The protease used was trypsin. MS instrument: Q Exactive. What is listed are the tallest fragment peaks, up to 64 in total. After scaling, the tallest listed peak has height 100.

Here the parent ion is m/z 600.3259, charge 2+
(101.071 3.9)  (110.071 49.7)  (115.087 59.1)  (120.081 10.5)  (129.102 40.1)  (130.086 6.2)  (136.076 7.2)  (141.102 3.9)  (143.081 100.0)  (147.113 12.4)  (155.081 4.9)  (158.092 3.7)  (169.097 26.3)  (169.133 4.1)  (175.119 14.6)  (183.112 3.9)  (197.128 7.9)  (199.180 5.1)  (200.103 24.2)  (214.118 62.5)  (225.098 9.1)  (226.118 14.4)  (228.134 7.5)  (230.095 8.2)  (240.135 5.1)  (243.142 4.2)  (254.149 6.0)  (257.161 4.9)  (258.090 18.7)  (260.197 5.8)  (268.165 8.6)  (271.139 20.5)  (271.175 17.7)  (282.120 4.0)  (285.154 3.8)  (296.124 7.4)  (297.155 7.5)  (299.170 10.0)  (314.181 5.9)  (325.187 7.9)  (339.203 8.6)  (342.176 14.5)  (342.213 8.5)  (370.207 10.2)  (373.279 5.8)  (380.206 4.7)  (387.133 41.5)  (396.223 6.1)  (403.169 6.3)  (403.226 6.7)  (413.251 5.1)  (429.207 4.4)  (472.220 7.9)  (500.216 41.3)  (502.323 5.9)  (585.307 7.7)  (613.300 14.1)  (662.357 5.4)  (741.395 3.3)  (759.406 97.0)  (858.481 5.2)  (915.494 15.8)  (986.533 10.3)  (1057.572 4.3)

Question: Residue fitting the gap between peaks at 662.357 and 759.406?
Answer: The match is proline (P): gap 97.049, residue mass 97.053.

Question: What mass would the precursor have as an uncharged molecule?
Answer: Taking the proton mass 1.00728 off the m/z and then multiplying by 2 gives 1198.637 Da.

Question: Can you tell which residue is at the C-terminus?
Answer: Lysine, symbol K.

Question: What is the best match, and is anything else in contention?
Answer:
* AAAAGVPC[+57.0215]ELLK 0.99

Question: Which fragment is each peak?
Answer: a2 (115.087); y1-H2O (129.102); y1-NH3 (130.086); b2 (143.081); y1 (147.113); internal-VP-CO (169.133); internal-VP (197.128); internal-AAG (200.103); b3 (214.118); internal-AGV (228.134); internal-PC[+57.0215]-CO (230.095); internal-GVP (254.149); a4 (257.161); internal-PC[+57.0215] (258.090); y2 (260.197); internal-AAAG (271.139); b4 (285.154); internal-AAGV (299.170); a5 (314.181); internal-AGVP (325.187); b5 (342.176); y3 (373.279); y6^2+ (380.206); internal-PC[+57.0215]E (387.133); internal-PC[+57.0215]EL (500.216); y4 (502.323); internal-PC[+57.0215]ELL (613.300); y5 (662.357); y6-H2O (741.395); y6 (759.406); y7 (858.481); y8 (915.494); y9 (986.533); y10 (1057.572)

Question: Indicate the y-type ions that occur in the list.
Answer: y1, y2, y3, y4, y5, y6, y7, y8, y9 and y10.

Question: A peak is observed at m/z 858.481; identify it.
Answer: m/z 858.481 is assigned as y7, that is, the last 7 residues (VPCELLK), charge 1+.